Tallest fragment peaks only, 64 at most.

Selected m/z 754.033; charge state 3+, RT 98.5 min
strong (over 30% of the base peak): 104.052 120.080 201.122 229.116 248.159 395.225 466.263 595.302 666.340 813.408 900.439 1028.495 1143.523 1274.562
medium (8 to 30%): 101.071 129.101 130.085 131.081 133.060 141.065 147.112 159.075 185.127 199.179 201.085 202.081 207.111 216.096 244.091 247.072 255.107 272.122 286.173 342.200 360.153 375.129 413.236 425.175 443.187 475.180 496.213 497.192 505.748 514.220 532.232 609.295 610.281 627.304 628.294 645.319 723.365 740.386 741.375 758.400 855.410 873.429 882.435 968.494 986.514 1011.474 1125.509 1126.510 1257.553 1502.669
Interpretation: GTNSTALIDIMDQSFAEAFTK
Estimated confidence: very high
Other candidates: none in contention
PTMs: none
Formula: C98H154N24O35S
Backbone bonds with an ion: 16 of 20
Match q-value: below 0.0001
Observed mass: 2259.077 Da
Order not shown by the fragments: G1-T2, N3-A6
Ion assignments:
y1: 147.11
y2: 248.16
y3: 395.23
y4: 466.26
y5: 595.30
y6: 666.34
y7: 813.41
y8: 900.44
y9: 1028.50
y10: 1143.52
y11: 1274.56
y13: 1502.67
b2: 159.08
b6: 532.23
b7: 645.32
b8: 758.40
b9: 873.43
b10: 986.51
y1-H2O: 129.10
y1-NH3: 130.09
y8-H2O: 882.44
y9-NH3: 1011.47
y9-H2O 2+: 505.75
y10-H2O: 1125.51
b2-H2O: 141.07
b3-H2O: 255.11
b5-H2O: 443.19
b6-H2O: 514.22
b7-H2O: 627.30
b7-NH3: 628.29
b8-H2O: 740.39
b8-NH3: 741.38
b9-H2O: 855.41
b10-H2O: 968.49
a2: 131.08
internal AL: 185.13
internal AE: 201.09
internal ID-CO: 201.12
internal NS: 202.08
internal TN: 216.10
internal ID: 229.12
internal DQ: 244.09
internal MD: 247.07
internal AEA: 272.12
internal TAL: 286.17
internal LID: 342.20
internal DIM: 360.15
internal MDQ: 375.13
internal ALID: 413.24
internal DIMD: 475.18
imm(Q): 101.07
imm(M): 104.05
imm(F): 120.08
y10-H2O isotope: 1126.51

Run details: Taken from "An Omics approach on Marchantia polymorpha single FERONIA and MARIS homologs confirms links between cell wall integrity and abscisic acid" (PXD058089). The sample was taken from Marchantia polymorpha. The sample: run type: fraction series; material: thallus with rhizoids; pooled conditions: Tak-1, Tak-2, Mpfer-1, Mpmri-1; extract: strong cation exchange fractionation; fraction: SCX fraction 8. The proteins were cleaved with trypsin. Instrument: Q Exactive Plus (fragmentation by HCD).